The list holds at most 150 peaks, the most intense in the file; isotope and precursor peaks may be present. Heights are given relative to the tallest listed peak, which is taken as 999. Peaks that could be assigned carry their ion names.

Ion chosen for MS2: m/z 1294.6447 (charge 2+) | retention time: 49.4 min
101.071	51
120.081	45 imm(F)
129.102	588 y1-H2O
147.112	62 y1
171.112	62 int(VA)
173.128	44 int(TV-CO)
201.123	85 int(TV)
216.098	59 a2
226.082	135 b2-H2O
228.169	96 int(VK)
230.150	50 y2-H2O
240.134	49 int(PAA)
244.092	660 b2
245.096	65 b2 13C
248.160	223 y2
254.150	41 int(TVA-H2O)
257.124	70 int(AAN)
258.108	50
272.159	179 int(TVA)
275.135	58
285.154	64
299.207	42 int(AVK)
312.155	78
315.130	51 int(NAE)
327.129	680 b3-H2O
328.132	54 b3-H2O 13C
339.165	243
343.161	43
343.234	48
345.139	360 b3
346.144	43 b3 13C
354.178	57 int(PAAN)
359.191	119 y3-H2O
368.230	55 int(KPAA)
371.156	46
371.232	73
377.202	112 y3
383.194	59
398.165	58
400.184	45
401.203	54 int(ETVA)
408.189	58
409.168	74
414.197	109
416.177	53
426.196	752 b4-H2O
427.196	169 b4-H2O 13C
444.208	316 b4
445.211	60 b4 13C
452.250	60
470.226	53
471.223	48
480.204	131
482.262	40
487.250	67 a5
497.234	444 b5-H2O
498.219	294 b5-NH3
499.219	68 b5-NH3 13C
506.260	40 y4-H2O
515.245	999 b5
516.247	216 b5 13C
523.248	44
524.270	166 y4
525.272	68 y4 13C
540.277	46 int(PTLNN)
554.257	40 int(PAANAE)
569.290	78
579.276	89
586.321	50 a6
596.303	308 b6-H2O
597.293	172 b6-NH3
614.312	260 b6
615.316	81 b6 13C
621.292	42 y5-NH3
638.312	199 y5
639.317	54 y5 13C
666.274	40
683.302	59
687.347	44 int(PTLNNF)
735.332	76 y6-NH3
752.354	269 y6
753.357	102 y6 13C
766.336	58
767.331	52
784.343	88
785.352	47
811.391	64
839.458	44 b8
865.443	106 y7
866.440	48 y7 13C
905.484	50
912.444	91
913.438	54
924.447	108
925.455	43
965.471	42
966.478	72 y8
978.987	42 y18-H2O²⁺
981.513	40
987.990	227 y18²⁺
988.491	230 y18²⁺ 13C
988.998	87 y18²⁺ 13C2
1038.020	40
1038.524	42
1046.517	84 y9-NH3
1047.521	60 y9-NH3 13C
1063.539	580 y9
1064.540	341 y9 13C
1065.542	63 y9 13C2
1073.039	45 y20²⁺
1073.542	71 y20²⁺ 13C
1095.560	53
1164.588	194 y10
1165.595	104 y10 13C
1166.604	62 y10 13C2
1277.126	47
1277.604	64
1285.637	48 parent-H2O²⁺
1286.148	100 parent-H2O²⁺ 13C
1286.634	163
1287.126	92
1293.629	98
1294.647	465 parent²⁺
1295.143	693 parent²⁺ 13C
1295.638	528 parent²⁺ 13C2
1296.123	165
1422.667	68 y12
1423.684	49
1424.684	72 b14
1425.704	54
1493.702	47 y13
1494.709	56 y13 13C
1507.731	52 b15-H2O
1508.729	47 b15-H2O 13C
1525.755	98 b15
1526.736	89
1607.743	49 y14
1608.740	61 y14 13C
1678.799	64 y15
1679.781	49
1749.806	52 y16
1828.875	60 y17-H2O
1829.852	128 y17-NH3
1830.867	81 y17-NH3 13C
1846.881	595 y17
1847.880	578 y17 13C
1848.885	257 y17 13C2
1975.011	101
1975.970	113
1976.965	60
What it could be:
1. NETVAVKPAANAEETPTLNNFETK (0.99)
Mods: none
Error: -0.7 ppm
Intensity explained: 81%
Cleavages seen: 21 of 23
Protein: Aluminum tubes, isoform G (alt, Q960Y8)
Position in protein: 165-188
Organism: Drosophila melanogaster
Observed mass: 2587.275 Da

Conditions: Sample: Drosophila melanogaster. Proteins were digested with trypsin. Setup: Q Exactive, HCD.